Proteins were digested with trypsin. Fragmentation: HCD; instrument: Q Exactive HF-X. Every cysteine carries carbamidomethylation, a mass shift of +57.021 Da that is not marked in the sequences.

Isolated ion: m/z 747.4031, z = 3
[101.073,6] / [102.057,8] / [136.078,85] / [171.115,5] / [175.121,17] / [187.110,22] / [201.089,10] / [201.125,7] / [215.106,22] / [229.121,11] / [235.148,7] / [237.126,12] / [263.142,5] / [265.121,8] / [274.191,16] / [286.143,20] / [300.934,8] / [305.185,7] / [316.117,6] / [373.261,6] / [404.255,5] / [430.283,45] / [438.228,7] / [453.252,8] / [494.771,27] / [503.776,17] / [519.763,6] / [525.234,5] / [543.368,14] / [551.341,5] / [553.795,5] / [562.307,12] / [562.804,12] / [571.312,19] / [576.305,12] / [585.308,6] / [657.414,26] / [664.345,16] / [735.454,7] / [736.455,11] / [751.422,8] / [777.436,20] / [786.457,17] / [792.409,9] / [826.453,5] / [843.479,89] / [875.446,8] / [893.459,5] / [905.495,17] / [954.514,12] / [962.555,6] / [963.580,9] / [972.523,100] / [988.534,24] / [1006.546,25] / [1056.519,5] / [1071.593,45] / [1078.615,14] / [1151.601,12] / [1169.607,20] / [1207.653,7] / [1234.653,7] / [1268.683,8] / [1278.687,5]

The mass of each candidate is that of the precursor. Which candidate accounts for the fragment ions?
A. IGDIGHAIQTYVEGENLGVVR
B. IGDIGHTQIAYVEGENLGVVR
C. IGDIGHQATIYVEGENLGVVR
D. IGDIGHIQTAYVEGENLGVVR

IGDIGHAIQTYVEGENLGVVR, labeled A. b and y ions matched to peaks: 22 for A, 18 for B, 20 for C and 18 for D.

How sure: 99%
Peak annotations: 101.073 immonium Q, 102.057 immonium E, 136.078 immonium Y, 171.115 b2, 175.121 y1, 201.125 internal DI-28, 229.121 internal DI, 235.148 internal YV-28, 237.126 internal TY-28, 263.142 internal YV, 265.121 internal TY, 274.191 y2, 286.143 b3, 316.117 internal EGE, 373.261 y3, 430.283 y4, 453.252 b9^2+, 494.771 b10-18^2+, 503.776 b10^2+, 543.368 y5, 576.305 b11-18^2+, 585.308 b11^2+, 657.414 y6, 664.345 b7, 777.436 b8, 786.457 y7, 826.453 y8-17, 843.479 y8, 905.495 b9, 954.514 y9-18, 972.523 y9, 988.534 b10-18, 1006.546 b10, 1071.593 y10, 1151.601 b11-18, 1169.607 b11, 1234.653 y11, 1268.683 b12